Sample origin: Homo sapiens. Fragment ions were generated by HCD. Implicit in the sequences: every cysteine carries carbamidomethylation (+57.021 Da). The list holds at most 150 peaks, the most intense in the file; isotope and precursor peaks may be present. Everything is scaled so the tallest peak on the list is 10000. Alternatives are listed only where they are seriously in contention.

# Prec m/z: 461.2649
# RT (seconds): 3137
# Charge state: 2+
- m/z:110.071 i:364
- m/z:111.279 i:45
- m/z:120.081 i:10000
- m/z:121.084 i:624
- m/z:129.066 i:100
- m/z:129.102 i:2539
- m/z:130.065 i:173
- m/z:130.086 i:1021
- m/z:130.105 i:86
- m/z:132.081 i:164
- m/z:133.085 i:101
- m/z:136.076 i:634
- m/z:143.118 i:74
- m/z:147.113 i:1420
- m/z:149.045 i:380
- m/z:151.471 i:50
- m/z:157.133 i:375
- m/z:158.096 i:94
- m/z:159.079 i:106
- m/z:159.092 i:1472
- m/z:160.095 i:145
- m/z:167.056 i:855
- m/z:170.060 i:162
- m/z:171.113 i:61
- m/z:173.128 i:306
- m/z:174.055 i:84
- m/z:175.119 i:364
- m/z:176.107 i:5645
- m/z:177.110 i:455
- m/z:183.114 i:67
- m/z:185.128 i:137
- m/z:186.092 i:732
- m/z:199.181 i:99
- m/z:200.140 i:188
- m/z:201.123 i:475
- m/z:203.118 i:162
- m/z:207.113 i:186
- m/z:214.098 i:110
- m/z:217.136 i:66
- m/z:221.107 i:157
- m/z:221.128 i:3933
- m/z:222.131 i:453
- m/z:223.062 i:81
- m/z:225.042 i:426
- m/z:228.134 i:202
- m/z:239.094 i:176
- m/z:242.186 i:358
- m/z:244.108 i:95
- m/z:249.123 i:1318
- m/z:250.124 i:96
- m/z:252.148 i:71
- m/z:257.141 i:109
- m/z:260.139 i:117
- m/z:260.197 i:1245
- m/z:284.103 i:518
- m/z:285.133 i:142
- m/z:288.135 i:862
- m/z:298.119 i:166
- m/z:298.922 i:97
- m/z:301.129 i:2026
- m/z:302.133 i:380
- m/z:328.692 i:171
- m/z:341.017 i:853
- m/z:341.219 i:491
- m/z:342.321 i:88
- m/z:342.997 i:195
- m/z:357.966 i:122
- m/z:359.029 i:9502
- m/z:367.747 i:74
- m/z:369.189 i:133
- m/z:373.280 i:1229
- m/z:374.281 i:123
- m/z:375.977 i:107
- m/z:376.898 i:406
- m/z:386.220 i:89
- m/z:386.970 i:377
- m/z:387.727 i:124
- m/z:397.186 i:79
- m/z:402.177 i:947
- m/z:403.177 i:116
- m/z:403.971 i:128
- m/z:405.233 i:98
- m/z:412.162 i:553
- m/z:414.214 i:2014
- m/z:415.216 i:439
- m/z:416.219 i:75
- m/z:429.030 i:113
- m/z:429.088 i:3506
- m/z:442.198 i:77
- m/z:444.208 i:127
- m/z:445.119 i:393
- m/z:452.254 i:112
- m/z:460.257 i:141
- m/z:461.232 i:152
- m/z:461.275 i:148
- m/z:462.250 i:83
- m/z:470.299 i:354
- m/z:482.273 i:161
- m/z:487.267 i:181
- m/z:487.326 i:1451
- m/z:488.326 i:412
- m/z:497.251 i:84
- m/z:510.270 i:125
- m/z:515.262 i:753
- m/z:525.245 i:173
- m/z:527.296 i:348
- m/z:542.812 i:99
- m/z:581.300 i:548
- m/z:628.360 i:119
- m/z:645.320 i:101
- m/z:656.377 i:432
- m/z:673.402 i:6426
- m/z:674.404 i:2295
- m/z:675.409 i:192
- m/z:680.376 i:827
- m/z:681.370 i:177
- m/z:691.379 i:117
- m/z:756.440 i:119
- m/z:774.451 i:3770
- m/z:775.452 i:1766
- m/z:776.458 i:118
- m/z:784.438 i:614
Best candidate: FTWNLLK (very strong, 98%)
Mods: none
Calculated monoisotopic mass: 920.5120 Da
Explained intensity: 60%
Backbone bonds with an ion: 6 of 6
Neutral mass: 920.515 Da
Stretches of unproven order: none
Assigned peaks: 120.081 immonium F; 673.402 y5; 221.128 a2; 774.451 y6; 129.102 y1-H2O; 674.404 y5 isotope; 301.129 internal WN; 414.214 internal WNL; 775.452 y6 isotope; 159.092 immonium W; 487.326 y4; 147.113 y1; 249.123 b2; 260.197 y2; 373.280 y3; 130.086 y1-NH3; 402.177 internal TWN; 288.135 internal TW; 515.262 internal TWNL; 121.084 immonium F isotope; 341.219 internal NLL; 222.131 a2 isotope; 415.216 internal WNL isotope; 656.377 y5-NH3; 488.326 y4 isotope; 302.133 internal WN isotope; 242.186 y2-H2O; 470.299 y4-NH3; 527.296 internal WNLL; 228.134 internal NL; 675.409 y5 2nd isotope; 200.140 internal NL-CO; 328.692 y5-NH3(2+); 160.095 immonium W isotope; 387.727 y6(2+); 374.281 y3 isotope; 756.440 y6-H2O; 776.458 y6 2nd isotope; 260.139 internal TW-CO; 403.177 internal TWN isotope; 452.254 prec-H2O(2+); 250.124 b2 isotope; 130.105 y1-H2O isotope; 416.219 internal WNL 2nd isotope